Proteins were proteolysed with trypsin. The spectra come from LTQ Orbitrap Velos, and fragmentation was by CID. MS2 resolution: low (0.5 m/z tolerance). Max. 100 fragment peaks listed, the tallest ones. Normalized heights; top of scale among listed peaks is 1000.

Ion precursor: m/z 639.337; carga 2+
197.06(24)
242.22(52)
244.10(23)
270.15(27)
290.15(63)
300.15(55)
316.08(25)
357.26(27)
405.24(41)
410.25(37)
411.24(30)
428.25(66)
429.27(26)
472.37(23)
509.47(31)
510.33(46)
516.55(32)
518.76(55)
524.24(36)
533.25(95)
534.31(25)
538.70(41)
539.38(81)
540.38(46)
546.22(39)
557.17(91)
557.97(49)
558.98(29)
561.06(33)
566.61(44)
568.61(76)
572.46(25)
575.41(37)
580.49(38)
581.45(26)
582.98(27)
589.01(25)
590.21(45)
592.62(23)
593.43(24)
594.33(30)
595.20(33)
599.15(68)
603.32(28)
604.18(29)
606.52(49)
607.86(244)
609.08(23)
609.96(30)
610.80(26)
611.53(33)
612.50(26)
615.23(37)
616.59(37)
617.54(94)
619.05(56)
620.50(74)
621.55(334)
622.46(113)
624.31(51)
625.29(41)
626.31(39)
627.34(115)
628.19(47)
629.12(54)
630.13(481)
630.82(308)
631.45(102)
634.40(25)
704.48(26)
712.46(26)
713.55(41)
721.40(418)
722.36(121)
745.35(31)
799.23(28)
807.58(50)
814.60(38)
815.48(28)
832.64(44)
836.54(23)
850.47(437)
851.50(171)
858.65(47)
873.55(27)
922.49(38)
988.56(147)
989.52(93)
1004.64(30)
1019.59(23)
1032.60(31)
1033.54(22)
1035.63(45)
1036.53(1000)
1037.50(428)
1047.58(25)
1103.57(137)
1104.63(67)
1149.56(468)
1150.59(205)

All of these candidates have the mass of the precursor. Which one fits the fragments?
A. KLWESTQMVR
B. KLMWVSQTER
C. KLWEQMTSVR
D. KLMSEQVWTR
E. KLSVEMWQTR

Answer: A
Matched b and y ions by option: 16 for A, 12 for B, 12 for C, 8 for D and 11 for E.

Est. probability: 99%
Identified fragments:
242.22 → b2+
405.24 → y3+
410.25 → b3-H2O+
428.25 → b3+
429.27 → b3+ M+1
533.25 → y4+
534.31 → y4+ M+1
539.38 → b4-H2O+
557.17 → b4+
627.34 → b5-NH3+
628.19 → b5-NH3+ M+1
630.13 → precursor-H2O++
634.40 → y5+
721.40 → y6+
722.36 → y6+ M+1
745.35 → b6+
850.47 → y7+
851.50 → y7+ M+1
873.55 → b7+
1004.64 → b8+
1036.53 → y8+
1037.50 → y8+ M+1
1103.57 → b9+
1104.63 → b9+ M+1
1149.56 → y9+
1150.59 → y9+ M+1